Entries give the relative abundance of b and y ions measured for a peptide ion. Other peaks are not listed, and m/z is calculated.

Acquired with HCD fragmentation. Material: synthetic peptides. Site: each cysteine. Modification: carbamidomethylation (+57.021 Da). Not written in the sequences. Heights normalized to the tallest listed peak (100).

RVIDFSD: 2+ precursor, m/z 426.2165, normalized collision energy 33
(134.045 30) = y1 | (221.077 18) = y2 | (256.177 4) = b2 | (369.261 6) = b3 | (484.288 100) = b4 |
(631.356 29) = b5 | (718.388 9) = b6

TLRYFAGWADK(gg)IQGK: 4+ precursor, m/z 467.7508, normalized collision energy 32
(147.113 32) = y1 | (186.124 15) = b3++ | (204.134 100) = y2 | (215.139 17) = b2 | (332.193 77) = y3 |
(341.190 9) = b5++ | (344.211 5) = y5++ | (371.240 35) = b3 | (376.708 6) = b6++ | (401.725 12) = y6++ |
(437.243 16) = y7++ | (445.277 72) = y4 | (498.259 8) = b8++ | (530.283 18) = y8++ | (534.303 34) = b4 |
(558.793 8) = y9++ | (594.312 6) = y10++ | (681.372 77) = b5 | (687.415 32) = y5 | (752.409 43) = b6 |
(802.442 56) = y6 | (809.430 87) = b7 | (873.479 78) = y7 | (995.510 15) = b8 | (1181.574 6) = b10

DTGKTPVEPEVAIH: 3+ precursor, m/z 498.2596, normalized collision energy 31
(156.077 42) = y1 | (217.082 18) = b2 | (269.161 18) = y2 | (300.653 15) = b6++ | (333.184 100) = y6++ |
(340.198 20) = y3 | (350.187 2) = b7++ | (402.198 7) = b4 | (414.709 1) = b8++ | (439.266 23) = y4 |
(495.766 4) = y9++ | (503.246 21) = b5 | (546.290 3) = y10++ | (568.309 17) = y5 | (600.299 10) = b6 |
(638.848 4) = y12++ | (665.362 53) = y6 | (699.367 23) = b7 | (794.404 5) = y7 | (828.410 10) = b8 |
(990.525 5) = y9

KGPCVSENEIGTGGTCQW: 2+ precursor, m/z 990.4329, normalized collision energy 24
(186.124 3) = b2 | (205.097 3) = y1 | (333.156 40) = y2 | (443.207 3) = b4 | (493.186 39) = y3 |
(501.221 1) = b9++ | (542.276 24) = b5 | (594.234 9) = y4 | (629.308 7) = b6 | (636.798 2) = b12++ |
(651.255 9) = y5 | (665.309 2) = b13++ | (693.820 4) = b14++ | (708.277 36) = y6 | (744.343 12) = b15++ |
(758.350 14) = b7 | (809.325 16) = y7 | (824.359 10) = b16++ | (866.346 83) = y8 | (872.393 11) = b8 |
(888.388 38) = b17++ | (979.430 19) = y9 | (1001.436 30) = b9 | (1108.473 3) = y10 | (1114.520 100) = b10 |
(1171.541 18) = b11 | (1222.516 3) = y11 | (1272.589 27) = b12 | (1329.610 9) = b13 | (1386.632 5) = b14 |
(1487.679 4) = b15

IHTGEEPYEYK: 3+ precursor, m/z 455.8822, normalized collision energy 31
(147.113 23) = y1 | (251.150 72) = b2 | (269.635 4) = b5++ | (310.176 74) = y2 | (350.171 90) = y5++ |
(409.219 3) = b4 | (439.219 29) = y3 | (538.262 8) = b5 | (602.282 66) = y4 | (667.305 2) = b6 |
(699.335 100) = y5 | (828.377 2) = y6 | (1014.441 2) = y8

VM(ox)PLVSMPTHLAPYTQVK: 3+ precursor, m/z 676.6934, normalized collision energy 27
(147.113 2) = y1 | (247.111 28) = b2 | (457.248 2) = b4 | (627.846 4) = y11++ | (693.366 1) = y12++ |
(735.404 8) = y6 | (736.882 7) = y13++ | (786.416 13) = y14++ | (806.441 5) = y7 | (842.958 3) = y15++ |
(891.485 100) = y16++ | (919.525 2) = y8 | (1254.684 9) = y11 | (1472.757 2) = y13

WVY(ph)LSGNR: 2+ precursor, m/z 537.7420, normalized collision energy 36
(175.119 14) = y1 | (286.155 10) = b2 | (289.162 4) = y2 | (346.183 15) = y3 | (433.215 34) = y4 |
(444.702 3) = y7++ | (529.185 6) = b3 | (546.299 36) = y5 | (789.329 100) = y6 | (888.398 60) = y7

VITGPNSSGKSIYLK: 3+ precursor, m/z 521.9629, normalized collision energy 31
(147.113 16) = y1 | (213.160 28) = b2 | (260.197 12) = y2 | (314.207 2) = b3 | (423.260 14) = y3 |
(536.344 5) = y4 | (548.803 4) = y10++ | (597.330 100) = y11++ | (623.376 14) = y5 | (625.841 47) = y12++ |
(676.364 87) = y13++ | (732.906 9) = y14++ | (1096.600 14) = y10 | (1193.652 5) = y11 | (1250.674 2) = y12

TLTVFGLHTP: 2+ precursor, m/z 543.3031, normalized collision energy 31
(116.071 30) = y1 | (215.139 100) = b2 | (316.187 43) = b3 | (354.177 20) = y3 | (524.283 26) = y5 |
(671.351 63) = y6 | (770.420 19) = y7 | (871.467 71) = y8

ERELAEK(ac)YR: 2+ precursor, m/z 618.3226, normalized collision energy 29
(175.119 16) = y1 | (286.151 7) = b2 | (338.182 4) = y2 | (415.194 5) = b3 | (449.735 3) = b7++ |
(508.288 15) = y3 | (528.278 3) = b4 | (553.801 100) = y8++ | (599.315 4) = b5 | (637.330 12) = y4 |
(708.367 18) = y5 | (728.357 16) = b6 | (821.452 14) = y6 | (898.463 13) = b7 | (950.494 24) = y7 |
(1061.526 12) = b8